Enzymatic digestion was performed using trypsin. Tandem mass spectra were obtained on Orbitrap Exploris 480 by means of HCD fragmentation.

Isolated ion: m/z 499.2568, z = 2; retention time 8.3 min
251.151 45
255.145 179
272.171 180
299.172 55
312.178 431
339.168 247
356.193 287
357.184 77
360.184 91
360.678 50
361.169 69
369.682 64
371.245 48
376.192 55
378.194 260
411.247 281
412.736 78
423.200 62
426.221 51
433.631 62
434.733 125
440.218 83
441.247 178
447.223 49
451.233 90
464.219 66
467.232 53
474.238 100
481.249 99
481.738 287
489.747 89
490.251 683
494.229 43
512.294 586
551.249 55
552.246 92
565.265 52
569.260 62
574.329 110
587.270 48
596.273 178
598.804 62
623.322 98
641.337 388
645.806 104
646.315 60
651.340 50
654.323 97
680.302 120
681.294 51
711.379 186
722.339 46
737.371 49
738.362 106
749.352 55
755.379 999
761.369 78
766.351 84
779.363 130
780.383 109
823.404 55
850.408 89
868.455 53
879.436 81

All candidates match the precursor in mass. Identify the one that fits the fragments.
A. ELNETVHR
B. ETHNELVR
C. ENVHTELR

A = ELNETVHR.

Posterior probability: 0.99
Peak labels:
y2 312.178
b3-H2O 339.168
y6-NH3++ 369.682
y6++ 378.194
y3 411.247
y7-NH3++ 426.221
y7++ 434.733
p-H2O++ 490.251
y4 512.294
b5-H2O 569.260
b5 587.270
y5-H2O 623.322
y5 641.337
y6-H2O 737.371
y6-NH3 738.362
y6 755.379
b7 823.404
y7 868.455
Probably mixed in: DGLHEQVAK, charge 2, m/z 498.76; its peaks: b4 423.200, b6 680.302, y6 711.379, b7 779.363, b8 850.408